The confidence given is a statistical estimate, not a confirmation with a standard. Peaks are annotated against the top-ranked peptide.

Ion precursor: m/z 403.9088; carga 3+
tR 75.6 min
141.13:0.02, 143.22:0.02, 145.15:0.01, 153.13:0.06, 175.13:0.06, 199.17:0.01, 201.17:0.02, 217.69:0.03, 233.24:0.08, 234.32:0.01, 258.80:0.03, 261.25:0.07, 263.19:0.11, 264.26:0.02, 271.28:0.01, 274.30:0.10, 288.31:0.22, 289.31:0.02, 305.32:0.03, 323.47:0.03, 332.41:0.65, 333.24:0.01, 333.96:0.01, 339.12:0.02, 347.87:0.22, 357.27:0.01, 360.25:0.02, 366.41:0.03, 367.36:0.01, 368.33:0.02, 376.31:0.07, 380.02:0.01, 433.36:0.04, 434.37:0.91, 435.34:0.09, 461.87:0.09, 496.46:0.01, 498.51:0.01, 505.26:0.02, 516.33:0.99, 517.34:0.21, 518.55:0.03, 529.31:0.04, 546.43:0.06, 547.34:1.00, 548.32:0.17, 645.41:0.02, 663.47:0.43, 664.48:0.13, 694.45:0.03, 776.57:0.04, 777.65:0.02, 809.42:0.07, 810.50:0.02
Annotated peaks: 175.13: y1+ | 288.31: y2+ | 201.17: y3++ | 516.33: y4+ | 258.80: y4++ | 663.47: y5+ | 332.41: y5++ | 776.57: y6+ | 434.37: b1+ | 547.34: b2+ | 274.30: b2++ | 694.45: b3+ | 347.87: b3++ | 809.42: b4+ | 461.87: b5++ | 529.31: b2-H2O+ | 435.34: b1+ isotope | 517.34: y4+ isotope | 548.32: b2+ isotope | 664.48: y5+ isotope | 777.65: y6+ isotope | 810.50: b4+ isotope
Candidate sequences:
1. [iTRAQ8plex]-EIFDLIR [firm, 99%]
Mods: an iTRAQ 8-plex tag on the N-terminus; Elemental formula: C49[13C]7H92N13[15N]O15; Theoretical neutral mass: 1208.7072 Da; Intensity explained: 86%; Cleavages seen: 6 of 6; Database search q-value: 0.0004; From protein: Cytosolic iron-sulfur assembly component 2B (Ciao2b, D3Z8Q7); Position in protein: 47-53; Order taken from the database: none

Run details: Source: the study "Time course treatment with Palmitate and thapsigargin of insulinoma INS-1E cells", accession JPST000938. Origin (species): Rattus rattus. Sample conditions: material: INS-1E insulinoma cells; strain: INS-1E. The peptides result from digestion with trypsin. Fragmentation: CID; instrument: LTQ Orbitrap Velos. MS2 resolution: low (0.5 m/z tolerance).